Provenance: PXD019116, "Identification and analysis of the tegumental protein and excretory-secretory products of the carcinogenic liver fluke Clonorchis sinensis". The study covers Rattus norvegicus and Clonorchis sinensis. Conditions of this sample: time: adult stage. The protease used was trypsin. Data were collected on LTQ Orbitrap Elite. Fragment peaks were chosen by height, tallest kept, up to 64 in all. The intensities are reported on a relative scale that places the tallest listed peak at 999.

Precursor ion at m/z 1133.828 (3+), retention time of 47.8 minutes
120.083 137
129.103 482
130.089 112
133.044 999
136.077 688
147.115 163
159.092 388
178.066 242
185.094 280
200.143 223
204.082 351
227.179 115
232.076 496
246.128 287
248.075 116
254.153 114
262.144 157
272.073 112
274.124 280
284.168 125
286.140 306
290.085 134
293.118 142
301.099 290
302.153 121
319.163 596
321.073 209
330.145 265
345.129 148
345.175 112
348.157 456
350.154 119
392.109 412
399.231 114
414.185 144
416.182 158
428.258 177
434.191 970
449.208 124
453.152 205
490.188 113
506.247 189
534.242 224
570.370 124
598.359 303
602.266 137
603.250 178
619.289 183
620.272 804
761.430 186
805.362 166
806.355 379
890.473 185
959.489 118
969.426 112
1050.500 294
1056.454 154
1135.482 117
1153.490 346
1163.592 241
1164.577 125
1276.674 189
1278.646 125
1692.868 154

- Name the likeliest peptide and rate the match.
  #1 AKLDGLYEC(+57.02)ILC(+57.02)AC(+57.02)C(+57.02)ATSC(+57.02)PSYWWN(+0.98)GDK	very high, 99%

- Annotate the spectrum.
  133.044 imm C(cam) | 434.191 y4 | 620.272 y5 | 136.077 imm Y | 319.163 y3 | 232.076 int(C(+57.02)A) | 129.103 y1-H2O | 348.157 int(PSY) | 392.109 int(C(+57.02)AC(+57.02)) | 159.092 imm W | 806.355 y6 | 204.082 int(C(+57.02)A-CO) | 1153.490 y9 | 286.140 int(LDG) | 598.359 b6 | 1050.500 b9 | 246.128 int(C(+57.02)I-CO) | 274.124 int(C(+57.02)I) | 185.094 int(PS) | 1163.592 b10 | 534.242 int(PSYW) | 200.143 b2 | 321.073 int(C(+57.02)C(+57.02)) | 453.152 int(YEC(+57.02)) | 1276.674 b11 | 761.430 b7 | 890.473 b8 | 603.250 y5-NH3 | 428.258 b4 | 147.115 y1 | 416.182 y4-H2O | 262.144 y2 | 1056.454 y8 | 345.129 int(SC(+57.02)P) | 293.118 int(YE) | 602.266 y5-H2O | 290.085 int(EC(+57.02)) | 570.370 a6 | 449.208 int(DGLY) | 350.154 int(YW) | 1135.482 y9-H2O | 248.075 int(SC(+57.02)) | 227.179 int(IL) | 399.231 int(LDGL) | 130.089 y1-NH3 | 272.073 int(EC(+57.02)-H2O) | 969.426 y7

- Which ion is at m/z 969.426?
  The ion y7 accounts for m/z 969.426: the last 7 residues (YWWNGDK), charge 1+.

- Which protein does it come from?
  succinate dehydrogenase (CLF_109908, G7YJX9, Clonorchis sinensis), residues 48 to 75.